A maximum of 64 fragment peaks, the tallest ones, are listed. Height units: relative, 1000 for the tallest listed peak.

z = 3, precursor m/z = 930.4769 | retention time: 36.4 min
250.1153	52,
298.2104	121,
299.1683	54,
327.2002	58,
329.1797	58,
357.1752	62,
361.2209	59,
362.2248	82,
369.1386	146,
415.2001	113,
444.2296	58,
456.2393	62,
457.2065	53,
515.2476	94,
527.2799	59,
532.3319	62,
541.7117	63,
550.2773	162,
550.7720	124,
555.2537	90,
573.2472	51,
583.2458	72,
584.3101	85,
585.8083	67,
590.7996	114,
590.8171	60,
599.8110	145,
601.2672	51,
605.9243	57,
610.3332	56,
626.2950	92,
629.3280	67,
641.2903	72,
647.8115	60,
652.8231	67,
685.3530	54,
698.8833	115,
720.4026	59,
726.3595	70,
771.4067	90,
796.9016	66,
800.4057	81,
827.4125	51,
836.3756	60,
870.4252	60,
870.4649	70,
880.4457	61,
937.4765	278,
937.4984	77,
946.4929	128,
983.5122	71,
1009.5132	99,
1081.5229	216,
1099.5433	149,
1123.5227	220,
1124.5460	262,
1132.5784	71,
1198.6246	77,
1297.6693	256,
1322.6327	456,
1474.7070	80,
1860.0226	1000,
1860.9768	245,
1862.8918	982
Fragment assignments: 361.2209: y3 +VSR | 880.4457: y8 | 937.4765: y9 +G | 1123.5227: y11 +DA | 1322.6327: y13 +QA | 327.2002: b4 | 456.2393: b5 +E | 527.2799: b6 +A | 685.3530: b8 +TG | 870.4252: b11 +GAG | 1099.5433: b13 +QT | 1198.6246: b14 +V | 1297.6693: b15 +V | 652.8231: y13-H2O 2+ | 1474.7070: y15-H2O | 1081.5229: b13-H2O | 298.2104: internal-VVV | 299.1683: internal-VAQ | 329.1797: internal-QTV | 357.1752: internal-IGGE
Peptide: VIGGEATGGAGQTVVVAQADAGADYAVVSR - high, 90%
Elemental formula: C118H193N35O43; Calculated monoisotopic mass: 2788.3992 Da; Precursor error: +3.5 ppm; Share of listed intensity explained: 30%; Cleavages seen: 13 of 29; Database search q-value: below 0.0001; From protein: Uncharacterized isomerase CC_3221 (CC_3221, Q9A3I3); Organism: Caulobacter vibrioides; Measured neutral mass: 2788.409 Da; Order not shown by the fragments: V1-G4, T7-G8, G9-G11, Q12-T13, V16-A17, Q18-A19, D20-A21, A23-V27, V28-R30

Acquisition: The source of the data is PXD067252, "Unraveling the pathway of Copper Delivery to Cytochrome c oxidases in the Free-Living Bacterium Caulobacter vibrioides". Species of origin: Caulobacter vibrioides NA1000. Conditions of this sample: strain: NA1000; material: whole cells. Protease for the digest: trypsin. Mass spectrometer: timsTOF Pro.